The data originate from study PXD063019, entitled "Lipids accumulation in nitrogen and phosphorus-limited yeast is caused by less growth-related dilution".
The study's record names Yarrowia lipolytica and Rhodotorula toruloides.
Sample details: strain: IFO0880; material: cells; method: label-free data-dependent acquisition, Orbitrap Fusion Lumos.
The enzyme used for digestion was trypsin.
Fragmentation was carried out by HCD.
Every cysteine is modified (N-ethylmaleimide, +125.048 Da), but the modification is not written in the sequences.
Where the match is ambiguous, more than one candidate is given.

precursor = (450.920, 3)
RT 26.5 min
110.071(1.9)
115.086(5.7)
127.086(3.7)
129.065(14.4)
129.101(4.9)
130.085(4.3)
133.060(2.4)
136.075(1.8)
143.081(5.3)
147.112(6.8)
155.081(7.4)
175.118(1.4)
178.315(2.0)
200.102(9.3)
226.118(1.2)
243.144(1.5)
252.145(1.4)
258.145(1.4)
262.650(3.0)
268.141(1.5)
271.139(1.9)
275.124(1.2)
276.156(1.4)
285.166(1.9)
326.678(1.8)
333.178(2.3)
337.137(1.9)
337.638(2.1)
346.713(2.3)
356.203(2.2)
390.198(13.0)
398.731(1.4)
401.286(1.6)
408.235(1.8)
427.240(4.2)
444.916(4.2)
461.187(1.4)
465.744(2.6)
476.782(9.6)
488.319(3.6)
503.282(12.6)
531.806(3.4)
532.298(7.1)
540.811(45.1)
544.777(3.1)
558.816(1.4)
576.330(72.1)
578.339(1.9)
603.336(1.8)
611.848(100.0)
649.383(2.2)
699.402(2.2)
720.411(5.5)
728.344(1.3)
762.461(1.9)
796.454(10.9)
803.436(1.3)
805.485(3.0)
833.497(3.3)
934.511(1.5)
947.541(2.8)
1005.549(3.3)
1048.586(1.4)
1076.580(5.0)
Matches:
- GAAAQRPPVIGGEK (prob. 99%)
Calculated monoisotopic mass: 1349.7415 Da
Share of listed intensity explained: 81%
Backbone bonds with an ion: 11 of 13
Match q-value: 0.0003
Neutral mass: 1349.738 Da
Residues the ladder does not order: G1-A2, P8-V9
Ions assigned: 147.112 is y1, 276.156 is y2, 333.178 is y3, 390.198 is y4, 503.282 is y5, 252.145 is y5(2+), 699.402 is y7, 796.454 is y8, 398.731 is y8(2+), 476.782 is y9(2+), 540.811 is y10(2+), 576.330 is y11(2+), 611.848 is y12(2+), 408.235 is y12(3+), 129.065 is b2, 200.102 is b3, 271.139 is b4, 326.678 is b7(2+), 129.101 is y1-H2O, 130.085 is y1-NH3, 258.145 is y2-H2O, 531.806 is y10-H2O(2+), 532.298 is y10-NH3(2+), 603.336 is y12-NH3(2+), 243.144 is a4, 444.916 is parent-H2O(3+), 115.086 is AA-CO internal, 143.081 is AA internal, 285.166 is QR internal, 356.203 is AQR internal, 427.240 is AAQR internal